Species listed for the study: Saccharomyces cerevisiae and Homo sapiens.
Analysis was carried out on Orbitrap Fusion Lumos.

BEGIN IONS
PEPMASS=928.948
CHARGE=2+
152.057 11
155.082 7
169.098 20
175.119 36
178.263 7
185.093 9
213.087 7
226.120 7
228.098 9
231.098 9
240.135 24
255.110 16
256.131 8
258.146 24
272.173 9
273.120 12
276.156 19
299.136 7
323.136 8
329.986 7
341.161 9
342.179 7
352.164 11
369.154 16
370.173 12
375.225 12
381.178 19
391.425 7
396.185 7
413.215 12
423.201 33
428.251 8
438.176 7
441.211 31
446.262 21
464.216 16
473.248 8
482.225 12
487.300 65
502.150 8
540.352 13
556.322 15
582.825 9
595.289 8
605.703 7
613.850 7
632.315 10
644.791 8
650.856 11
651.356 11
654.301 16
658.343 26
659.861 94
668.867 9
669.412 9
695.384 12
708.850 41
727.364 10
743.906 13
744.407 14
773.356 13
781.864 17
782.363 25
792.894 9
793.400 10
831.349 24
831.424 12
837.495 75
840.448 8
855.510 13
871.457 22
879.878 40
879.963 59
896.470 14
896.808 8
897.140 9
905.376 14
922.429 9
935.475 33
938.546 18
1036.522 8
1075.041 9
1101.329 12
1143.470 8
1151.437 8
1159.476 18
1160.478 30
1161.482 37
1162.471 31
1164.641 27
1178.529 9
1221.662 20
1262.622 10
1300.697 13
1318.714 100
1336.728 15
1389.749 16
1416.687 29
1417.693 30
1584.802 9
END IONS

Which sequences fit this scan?
AGGSPAPGPETPAIS[+79.9663]PSKR, secure

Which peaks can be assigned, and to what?
175.119 is y1; 487.300 is y4; 654.301 is y5; 935.475 is y8; 1036.522 is y9; 1262.622 is y11; 1416.687 is y13; 708.850 is y13^2+; 792.894 is y15^2+; 273.120 is b4; 370.173 is b5; 441.211 is b6; 595.289 is b8; 922.429 is b11; 556.322 is y5-H3PO4; 669.412 is y6-H3PO4; 837.495 is y8-H3PO4; 938.546 is y9-H3PO4; 1164.641 is y11-H3PO4; 582.825 is y11-H3PO4^2+; 1221.662 is y12-H3PO4; 1318.714 is y13-H3PO4; 659.861 is y13-H3PO4^2+; 1389.749 is y14-H3PO4; 695.384 is y14-H3PO4^2+; 743.906 is y15-H3PO4^2+; 255.110 is b4-H2O; 352.164 is b5-H2O; 423.201 is b6-H2O; 342.179 is a5; 413.215 is a6; 879.963 is precursor-H3PO4^2+; 155.082 is internal-PG; 169.098 is internal-PA; 185.093 is internal-SP; 213.087 is internal-ET-H2O; 226.120 is internal-APG; 231.098 is internal-ET; 256.131 is internal-SPA; 299.136 is internal-GGSP; 381.178 is internal-PGPE; 482.225 is internal-PGPET; 744.407 is y15-H3PO4^2+ M+1; 793.400 is y15^2+ M+1; 1417.693 is y13 M+1

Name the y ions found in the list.
y1, y4, y5, y8, y9, y11, y13 and y15.